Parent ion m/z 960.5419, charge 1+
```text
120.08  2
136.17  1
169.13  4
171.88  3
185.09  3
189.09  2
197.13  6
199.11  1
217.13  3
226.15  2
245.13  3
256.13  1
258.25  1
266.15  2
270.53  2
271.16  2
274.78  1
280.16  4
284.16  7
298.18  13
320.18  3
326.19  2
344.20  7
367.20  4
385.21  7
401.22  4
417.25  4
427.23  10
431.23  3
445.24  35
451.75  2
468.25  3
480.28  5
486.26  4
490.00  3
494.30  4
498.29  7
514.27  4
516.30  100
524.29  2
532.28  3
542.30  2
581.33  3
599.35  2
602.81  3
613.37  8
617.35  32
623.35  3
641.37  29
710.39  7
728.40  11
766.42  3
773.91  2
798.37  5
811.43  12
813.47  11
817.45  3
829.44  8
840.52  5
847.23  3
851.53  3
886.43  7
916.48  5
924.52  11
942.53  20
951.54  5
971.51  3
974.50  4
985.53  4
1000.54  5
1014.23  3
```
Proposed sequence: FPVTPVSTL - 0.99
Modifications: none | Elemental formula: C46H73N9O13 | Intensity explained: 75% | Bond coverage: 8 of 8 | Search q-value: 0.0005 | Taxon: Homo sapiens | Neutral mass: 959.535 Da
Annotation: y3+ at 320.18, y5+ at 516.30, y6+ at 617.35, y8+ at 813.47, b2+ at 245.13, b3+ at 344.20, b4+ at 445.24, b5+ at 542.30, b6+ at 641.37, b7+ at 728.40, b8+ at 829.44, y5-H2O+ at 498.29, y6-H2O+ at 599.35, b4-H2O+ at 427.23, b5-H2O+ at 524.29, b6-H2O+ at 623.35, b7-H2O+ at 710.39, b8-H2O+ at 811.43, a2+ at 217.13, a4+ at 417.25, a6+ at 613.37, precursor-H2O+ at 942.53, int PV-CO at 169.13, int ST at 189.09, int PV at 197.13, int TP at 199.11, int PVS-H2O at 266.15, int PVT-H2O at 280.16, int PVS at 284.16, int PVT at 298.18, int TPVS at 385.21, int PVTPV at 494.30, int PVTPVS at 581.33, immonium F at 120.08

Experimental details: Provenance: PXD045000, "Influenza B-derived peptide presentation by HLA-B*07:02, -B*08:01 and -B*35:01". The sample was obtained from Homo sapiens. Sample conditions: strain: C1R.B*07:02; material: B-lymphoblastoid cells; genotype: transfected with HLA-B*07:02; treatment: uninfected; extract: HLA class I peptides immunopurified with W6/32 antibody; fraction: pool 3. These peptides were analyzed without prior protease digestion. The mass spectrometer was Q Exactive.